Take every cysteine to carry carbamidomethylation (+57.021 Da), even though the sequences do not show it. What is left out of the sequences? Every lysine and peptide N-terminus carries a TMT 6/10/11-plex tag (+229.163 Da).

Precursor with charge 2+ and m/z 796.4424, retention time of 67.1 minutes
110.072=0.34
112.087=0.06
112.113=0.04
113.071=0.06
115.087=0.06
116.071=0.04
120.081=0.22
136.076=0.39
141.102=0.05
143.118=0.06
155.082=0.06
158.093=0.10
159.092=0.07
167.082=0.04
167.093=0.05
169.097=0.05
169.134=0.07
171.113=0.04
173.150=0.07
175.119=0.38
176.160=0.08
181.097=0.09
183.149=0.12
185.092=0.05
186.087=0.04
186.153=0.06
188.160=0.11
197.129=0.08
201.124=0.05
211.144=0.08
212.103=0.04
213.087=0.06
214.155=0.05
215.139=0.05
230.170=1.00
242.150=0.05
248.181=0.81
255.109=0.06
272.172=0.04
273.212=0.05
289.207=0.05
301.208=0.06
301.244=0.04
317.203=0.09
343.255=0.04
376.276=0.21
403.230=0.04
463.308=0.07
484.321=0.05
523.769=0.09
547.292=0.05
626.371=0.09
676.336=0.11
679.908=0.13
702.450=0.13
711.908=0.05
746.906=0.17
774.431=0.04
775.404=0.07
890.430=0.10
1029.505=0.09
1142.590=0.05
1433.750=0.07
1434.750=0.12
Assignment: STEEVDRILTTV (prob. 90%)
Modified residues: only the fixed ones | Elemental formula: C65[13C]4H119N16[15N]O25 | Error: +2.2 ppm | Backbone bonds with an ion: 6 of 11 | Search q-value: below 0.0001 | Protein: Aconitate hydratase B (Synpcc7942_0903, Q31PT6) | Protein positions: 850-861 | Protein's organism: Synechococcus elongatus
What each peak is: y6 (702.450), b1 (317.203), b3 (547.292), b4 (676.336), b5 (775.404), b6 (890.430), b7++ (523.769), y2-H2O (201.124), b7-NH3 (1029.505), b8-NH3 (1142.590), a1 (289.207), imm(R-NH3) (112.087), cleaved tag (230.170)

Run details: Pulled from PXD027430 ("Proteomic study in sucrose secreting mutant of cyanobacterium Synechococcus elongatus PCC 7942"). The specimen is from Synechococcus elongatus PCC 7942 = FACHB-805. Experimental condition: strain: PCC 7942. Digested with trypsin. Measurements were performed with Q Exactive HF as the instrument.